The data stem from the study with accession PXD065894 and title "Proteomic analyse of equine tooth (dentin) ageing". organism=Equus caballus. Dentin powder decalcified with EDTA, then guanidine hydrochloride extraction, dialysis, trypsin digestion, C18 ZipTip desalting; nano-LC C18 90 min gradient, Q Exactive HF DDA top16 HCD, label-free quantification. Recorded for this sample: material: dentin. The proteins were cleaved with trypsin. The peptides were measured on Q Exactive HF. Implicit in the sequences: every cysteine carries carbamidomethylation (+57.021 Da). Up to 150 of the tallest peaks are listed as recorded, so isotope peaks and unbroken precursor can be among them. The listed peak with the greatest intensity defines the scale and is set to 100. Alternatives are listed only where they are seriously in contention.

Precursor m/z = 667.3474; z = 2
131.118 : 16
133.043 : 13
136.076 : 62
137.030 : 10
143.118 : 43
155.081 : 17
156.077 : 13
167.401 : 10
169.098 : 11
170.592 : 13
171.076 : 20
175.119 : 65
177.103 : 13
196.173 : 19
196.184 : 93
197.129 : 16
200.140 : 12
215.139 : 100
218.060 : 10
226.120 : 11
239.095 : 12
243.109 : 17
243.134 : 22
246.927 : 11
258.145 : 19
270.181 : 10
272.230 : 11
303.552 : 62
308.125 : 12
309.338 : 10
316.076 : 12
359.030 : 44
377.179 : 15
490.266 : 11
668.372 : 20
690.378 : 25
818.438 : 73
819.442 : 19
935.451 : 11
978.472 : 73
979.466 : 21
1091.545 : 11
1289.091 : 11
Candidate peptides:
1) ELLCGASLISDR - very strong
Mods: only the fixed ones
Elemental formula: C55H96N16O20S
Intensity explained: 41%
Cleavage: one end was not made by the enzyme
Annotated peaks: 133.043 immonium C(cam); 175.119 y1+; 215.139 a2+; 243.134 b2+; 377.179 y3+; 490.266 y4+; 690.378 y6+; 818.438 y8+; 819.442 y8+ isotope; 978.472 y9+; 979.466 y9+ isotope; 1091.545 y10+